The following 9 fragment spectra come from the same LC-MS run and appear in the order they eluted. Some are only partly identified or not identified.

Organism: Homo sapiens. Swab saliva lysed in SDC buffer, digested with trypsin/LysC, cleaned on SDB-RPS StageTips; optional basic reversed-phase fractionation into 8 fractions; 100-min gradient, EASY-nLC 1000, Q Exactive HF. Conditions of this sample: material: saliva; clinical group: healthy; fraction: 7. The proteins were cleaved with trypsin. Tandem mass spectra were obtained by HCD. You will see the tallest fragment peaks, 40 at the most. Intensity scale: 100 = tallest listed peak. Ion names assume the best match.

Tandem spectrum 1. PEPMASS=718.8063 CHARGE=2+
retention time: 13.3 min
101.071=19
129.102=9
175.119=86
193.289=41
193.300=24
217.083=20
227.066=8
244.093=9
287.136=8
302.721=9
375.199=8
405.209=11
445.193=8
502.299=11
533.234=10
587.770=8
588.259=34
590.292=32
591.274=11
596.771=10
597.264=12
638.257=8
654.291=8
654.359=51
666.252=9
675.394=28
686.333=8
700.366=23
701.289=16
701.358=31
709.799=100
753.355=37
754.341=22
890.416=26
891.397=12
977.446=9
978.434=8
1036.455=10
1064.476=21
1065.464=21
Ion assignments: precursor-H2O^2 at 709.799, y1 at 175.119, y6 at 753.355, y10-H2O^2 at 588.259, y5 at 590.292, y7 at 890.416, y9 at 1064.476, Q(deam)S internal at 217.083, a1 at 101.071, y10^2 at 597.264, y3 at 405.209, b6-H2O at 666.252, b2 at 244.093, y8 at 977.446, y2-NH3 at 287.136, b2-NH3 at 227.066
ID: QDQ(deam)SSHYGQTER (40%) or QDQSSHYGQ(deam)TER (25%) or Q(deam)DQSSHYGQTER (25%)
The site of the modification is ambiguous.
Precursor neutral mass: 1435.598 Da

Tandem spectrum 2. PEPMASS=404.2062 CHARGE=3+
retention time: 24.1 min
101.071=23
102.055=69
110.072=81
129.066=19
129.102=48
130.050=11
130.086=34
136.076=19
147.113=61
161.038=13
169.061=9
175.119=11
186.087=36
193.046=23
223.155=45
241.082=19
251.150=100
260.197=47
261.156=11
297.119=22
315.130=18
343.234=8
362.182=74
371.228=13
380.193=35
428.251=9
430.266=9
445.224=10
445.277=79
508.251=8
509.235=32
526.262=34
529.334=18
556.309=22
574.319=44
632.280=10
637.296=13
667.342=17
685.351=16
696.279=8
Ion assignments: b2 at 251.150, imm(H) at 110.072, y4 at 445.277, b3-H2O at 362.182, imm(E) at 102.055, y1 at 147.113, y1-H2O at 129.102, y2 at 260.197, a2 at 223.155, y5 at 574.319, GQ internal at 186.087, b3 at 380.193, y1-NH3 at 130.086, b4 at 509.235, imm(Q) at 101.071, QEG-H2O internal at 297.119, y5-H2O at 556.309, QEG internal at 315.130, y6-NH3 at 685.351, b5 at 637.296, y3-NH3 at 371.228, y4-NH3 at 428.251
ID: HLEEQEGQLK (65%) or HLEQ(deam)QEGQLK (20%) or HLEQQ(deam)EGQLK (5%)
Precursor neutral mass: 1209.597 Da

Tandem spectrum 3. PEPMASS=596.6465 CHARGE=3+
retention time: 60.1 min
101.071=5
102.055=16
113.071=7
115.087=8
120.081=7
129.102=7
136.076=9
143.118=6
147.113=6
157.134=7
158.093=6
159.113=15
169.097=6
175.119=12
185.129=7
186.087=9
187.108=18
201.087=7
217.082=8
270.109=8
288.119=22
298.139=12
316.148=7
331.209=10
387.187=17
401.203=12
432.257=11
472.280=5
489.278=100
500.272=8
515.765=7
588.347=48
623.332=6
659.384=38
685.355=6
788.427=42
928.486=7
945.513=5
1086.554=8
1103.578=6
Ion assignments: y5 at 489.278, y6 at 588.347, y8 at 788.427, y7 at 659.384, SEA internal at 288.119, b2 at 187.108, b4 at 387.187, imm(E) at 102.055, a2 at 159.113, y1 at 175.119, b3-H2O at 298.139, SEAL internal at 401.203, y4 at 432.257, y3 at 331.209, GQ internal at 186.087, b5 at 500.272, SE internal at 217.082, y11-NH3 at 1086.554, SEA-H2O internal at 270.109, AL internal at 185.129, b3 at 316.148, EA internal at 201.087, y9-NH3 at 928.486, AL-CO internal at 157.134, b2-H2O at 169.097, y1-NH3 at 158.093, y11 at 1103.578, b7 at 685.355, a5 at 472.280, imm(Q) at 101.071, y9 at 945.513
ID: VSEALGQGTR(cit)EAVGTGVR (99%)
Modified residues: citrullination on R10 | Precursor neutral mass: 1786.918 Da

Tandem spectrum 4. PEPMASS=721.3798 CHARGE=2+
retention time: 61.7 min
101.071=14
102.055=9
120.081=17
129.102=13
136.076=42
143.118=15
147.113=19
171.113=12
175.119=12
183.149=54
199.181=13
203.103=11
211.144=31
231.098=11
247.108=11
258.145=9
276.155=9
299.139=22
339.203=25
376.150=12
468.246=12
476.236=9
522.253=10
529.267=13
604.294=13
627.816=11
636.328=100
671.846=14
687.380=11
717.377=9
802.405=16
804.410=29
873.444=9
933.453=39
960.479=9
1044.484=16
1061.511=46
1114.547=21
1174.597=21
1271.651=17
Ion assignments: y11^2 at 636.328, PL-CO internal at 183.149, y9 at 1061.511, y8 at 933.453, PL internal at 211.144, y7 at 804.410, PLQ internal at 339.203, y10 at 1174.597, y1 at 147.113, y11 at 1271.651, y9-NH3 at 1044.484, a2 at 143.118, y12^2 at 671.846, imm(Q) at 101.071, y1-H2O at 129.102, y5 at 604.294, b2 at 171.113, PLQE internal at 468.246, y11-NH3^2 at 627.816, y9-H2O^2 at 522.253, y2 at 276.155, y6 at 717.377, y4 at 476.236, imm(E) at 102.055, y2-H2O at 258.145
ID: VAPLQESIQAQ(deam)EK (95%)
Modified residues: deamidation on Q11 | Precursor neutral mass: 1440.745 Da

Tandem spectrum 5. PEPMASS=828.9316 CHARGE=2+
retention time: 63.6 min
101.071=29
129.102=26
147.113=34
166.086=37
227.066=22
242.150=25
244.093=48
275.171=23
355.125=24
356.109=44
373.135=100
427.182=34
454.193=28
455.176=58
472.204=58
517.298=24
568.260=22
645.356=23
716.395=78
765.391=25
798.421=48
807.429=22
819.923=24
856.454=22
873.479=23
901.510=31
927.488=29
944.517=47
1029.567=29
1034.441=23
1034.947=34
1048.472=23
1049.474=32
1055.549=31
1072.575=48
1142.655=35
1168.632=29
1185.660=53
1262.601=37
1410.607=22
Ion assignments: b3 at 373.135, y6 at 716.395, b4-NH3 at 455.176, b4 at 472.204, y10 at 1185.660, b2 at 244.093, y9 at 1072.575, y8 at 944.517, b3-NH3 at 356.109, y1 at 147.113, y9-NH3 at 1055.549, y8-NH3 at 927.488, a1 at 101.071, y10-NH3 at 1168.632, b4-H2O at 454.193, y1-H2O at 129.102, LQ internal at 242.150, precursor-H2O^2 at 819.923, y4 at 517.298, b3-H2O at 355.125, y2 at 275.171, y7 at 873.479, y5 at 645.356, b5-NH3 at 568.260, y7-NH3 at 856.454, b2-NH3 at 227.066
ID: QDEVLQAR(cit)AQELQK (99%)
Modified residues: citrullination on R8 | Precursor neutral mass: 1655.849 Da

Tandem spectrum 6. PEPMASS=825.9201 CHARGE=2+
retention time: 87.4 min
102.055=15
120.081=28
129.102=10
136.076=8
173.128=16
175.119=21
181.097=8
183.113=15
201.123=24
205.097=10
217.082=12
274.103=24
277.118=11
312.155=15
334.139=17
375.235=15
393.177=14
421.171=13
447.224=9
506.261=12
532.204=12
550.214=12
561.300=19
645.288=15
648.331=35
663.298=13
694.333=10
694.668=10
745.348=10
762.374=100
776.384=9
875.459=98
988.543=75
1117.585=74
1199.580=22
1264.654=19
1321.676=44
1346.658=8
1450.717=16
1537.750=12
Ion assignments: y7 at 762.374, y8 at 875.459, y9 at 988.543, y10 at 1117.585, y12 at 1321.676, y6 at 648.331, imm(F) at 120.081, SEG internal at 274.103, b2 at 201.123, y1 at 175.119, y5 at 561.300, y11 at 1264.654, EGF internal at 334.139, y13 at 1450.717, a2 at 173.128, imm(E) at 102.055, y3 at 375.235, b6-H2O at 645.288, b2-H2O at 183.113, b3-H2O at 312.155, b6 at 663.298, SEGF internal at 421.171, y14 at 1537.750, SE internal at 217.082, FE internal at 277.118, y7-NH3 at 745.348, GF internal at 205.097, GFEL internal at 447.224, b7 at 776.384
ID: ISEGFELLNSGQ(deam)SIR (99%)
Modified residues: deamidation on Q12 | Precursor neutral mass: 1649.826 Da

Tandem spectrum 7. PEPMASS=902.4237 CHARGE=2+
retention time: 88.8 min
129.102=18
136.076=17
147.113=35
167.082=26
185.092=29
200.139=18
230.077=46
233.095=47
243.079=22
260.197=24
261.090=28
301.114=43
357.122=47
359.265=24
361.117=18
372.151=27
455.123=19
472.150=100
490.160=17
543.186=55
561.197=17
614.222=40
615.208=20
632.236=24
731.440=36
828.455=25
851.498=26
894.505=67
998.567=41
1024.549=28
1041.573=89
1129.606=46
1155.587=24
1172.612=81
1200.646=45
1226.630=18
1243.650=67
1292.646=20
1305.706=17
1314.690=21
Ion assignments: b4-H2O at 472.150, y8 at 1041.573, y9 at 1172.612, y7 at 894.505, y10 at 1243.650, b5-H2O at 543.186, a2 at 233.095, b3-H2O at 357.122, ND internal at 230.077, NDA internal at 301.114, b6-H2O at 614.222, y6 at 731.440, y1 at 147.113, y8-NH3 at 1024.549, b2 at 261.090, NDAA internal at 372.151, y3 at 359.265, b6 at 632.236, y2 at 260.197, y9-NH3 at 1155.587, b2-H2O at 243.079, y11 at 1314.690, b6-NH3 at 615.208, y1-H2O at 129.102, y10-NH3 at 1226.630, MND internal at 361.117, b5 at 561.197, imm(Y) at 136.076, b4 at 490.160
ID: EMNDAAMFYTN(deam)RVLK (98%)
Modified residues: deamidation on N11 | Precursor neutral mass: 1802.833 Da

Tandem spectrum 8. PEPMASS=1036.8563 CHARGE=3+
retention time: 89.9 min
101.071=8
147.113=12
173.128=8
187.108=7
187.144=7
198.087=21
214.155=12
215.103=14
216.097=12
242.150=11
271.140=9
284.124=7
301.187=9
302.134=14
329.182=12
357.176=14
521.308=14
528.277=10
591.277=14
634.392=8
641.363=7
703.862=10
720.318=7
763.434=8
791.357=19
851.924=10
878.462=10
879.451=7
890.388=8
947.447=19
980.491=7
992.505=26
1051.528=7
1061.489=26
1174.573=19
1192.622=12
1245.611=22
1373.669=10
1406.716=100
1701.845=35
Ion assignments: y12 at 1406.716, y8 at 992.505, b7 at 791.357, y4 at 521.308, VD internal at 215.103, EIN internal at 357.176, VDS internal at 302.134, y1 at 147.113, y10 at 1192.622, EAK internal at 329.182, y12^2 at 703.862, y7 at 878.462, y5 at 634.392, y6 at 763.434, VDS-H2O internal at 284.124, VD-CO internal at 187.108, y17-NH3^2 at 980.491
ID: (carb)-DVDAAYLNKVELEAKVDSLNDEINFLK (90%)
Modified residues: carbamylation on the N-terminus | Precursor neutral mass: 3107.547 Da

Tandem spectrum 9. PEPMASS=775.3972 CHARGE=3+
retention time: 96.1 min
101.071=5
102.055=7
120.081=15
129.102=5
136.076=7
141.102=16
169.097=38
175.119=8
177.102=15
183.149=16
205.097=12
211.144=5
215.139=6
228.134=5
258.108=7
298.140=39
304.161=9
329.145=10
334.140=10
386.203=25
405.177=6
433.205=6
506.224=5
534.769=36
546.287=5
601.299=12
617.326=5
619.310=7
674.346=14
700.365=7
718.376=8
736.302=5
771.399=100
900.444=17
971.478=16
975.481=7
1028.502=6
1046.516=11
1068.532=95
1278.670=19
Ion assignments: y7 at 771.399, y10 at 1068.532, EAP internal at 298.140, AP internal at 169.097, y10^2 at 534.769, y7^2 at 386.203, y12 at 1278.670, y8 at 900.444, PI-CO internal at 183.149, AP-CO internal at 141.102, y9 at 971.478, a2 at 177.102, imm(F) at 120.081, y6 at 674.346, b6-H2O at 601.299, b2 at 205.097, b10 at 1046.516, b3 at 334.140, QEA internal at 329.145, y2 at 304.161, b7 at 718.376, y1 at 175.119, QE internal at 258.108, imm(E) at 102.055, b6 at 619.310, b9 at 975.481, b7-H2O at 700.365, b10-H2O at 1028.502, y3 at 433.205, TL internal at 215.139, b4 at 405.177, y4 at 546.287, b5 at 506.224, y5 at 617.326, VQ internal at 228.134, PI internal at 211.144, imm(Q) at 101.071
ID: GFEATLVQEAPIPAEPGALQ(deam)ER (99%)
Modified residues: deamidation on Q20 | Precursor neutral mass: 2323.170 Da